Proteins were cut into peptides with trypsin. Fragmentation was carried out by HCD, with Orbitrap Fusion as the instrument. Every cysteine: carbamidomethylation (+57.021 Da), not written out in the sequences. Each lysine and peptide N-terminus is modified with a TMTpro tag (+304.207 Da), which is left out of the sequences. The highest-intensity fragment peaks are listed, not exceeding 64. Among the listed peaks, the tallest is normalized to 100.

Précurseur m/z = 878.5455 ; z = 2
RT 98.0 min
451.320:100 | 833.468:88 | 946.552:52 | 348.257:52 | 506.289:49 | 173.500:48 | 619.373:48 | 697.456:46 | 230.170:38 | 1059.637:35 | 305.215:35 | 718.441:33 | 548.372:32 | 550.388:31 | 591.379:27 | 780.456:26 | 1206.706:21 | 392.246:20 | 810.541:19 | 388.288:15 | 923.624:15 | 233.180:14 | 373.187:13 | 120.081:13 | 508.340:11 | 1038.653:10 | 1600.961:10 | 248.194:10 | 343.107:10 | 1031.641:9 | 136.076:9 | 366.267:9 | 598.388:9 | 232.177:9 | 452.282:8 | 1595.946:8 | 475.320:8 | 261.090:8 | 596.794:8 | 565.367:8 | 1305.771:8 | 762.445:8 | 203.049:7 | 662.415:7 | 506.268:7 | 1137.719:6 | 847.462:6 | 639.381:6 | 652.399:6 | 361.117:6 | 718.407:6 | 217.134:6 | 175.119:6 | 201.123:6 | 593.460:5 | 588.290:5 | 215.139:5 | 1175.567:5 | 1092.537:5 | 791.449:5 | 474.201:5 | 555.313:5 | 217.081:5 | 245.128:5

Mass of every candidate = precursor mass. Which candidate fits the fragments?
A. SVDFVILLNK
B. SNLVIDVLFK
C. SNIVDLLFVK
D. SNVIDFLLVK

C (SNIVDLLFVK). Matches among the b and y ions: 4 for A, 11 for B, 16 for C and 10 for D.

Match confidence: 0.99
Annotation: {"imm(F)": 120.081, "tag ion": 305.215, "b(1)": 392.246, "y(1)": 451.320, "b(2)": 506.289, "y(2)": 550.388, "a(3)": 591.379, "b(3)": 619.373, "y(3)": 697.456, "b(4)": 718.441, "y(4)": 810.541, "b(5)": 833.468, "y(5)": 923.624, "b(6)": 946.552, "a(7)": 1031.641, "y(6)": 1038.653, "b(7)": 1059.637, "y(7)": 1137.719, "b(8)": 1206.706, "b(9)": 1305.771}